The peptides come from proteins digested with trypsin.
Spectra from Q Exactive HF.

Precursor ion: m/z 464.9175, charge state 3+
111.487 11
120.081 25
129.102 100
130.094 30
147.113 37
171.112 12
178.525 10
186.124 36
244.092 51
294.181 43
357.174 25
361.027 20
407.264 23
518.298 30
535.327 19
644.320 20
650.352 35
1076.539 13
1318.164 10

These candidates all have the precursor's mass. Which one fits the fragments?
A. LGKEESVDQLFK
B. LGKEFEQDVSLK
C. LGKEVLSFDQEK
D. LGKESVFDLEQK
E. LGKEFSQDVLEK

Option: A; peptide: LGKEESVDQLFK.

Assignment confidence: secure
Peak assignments: 120.081 (immonium F), 129.102 (y(1)-H2O), 147.113 (y(1)), 171.112 (b(2)), 186.124 (int GK), 244.092 (int DQ), 294.181 (y(2)), 357.174 (int DQL), 407.264 (y(3)), 518.298 (y(4)-NH3), 535.327 (y(4)), 644.320 (b(6)), 650.352 (y(5)), 1076.539 (y(9)-H2O)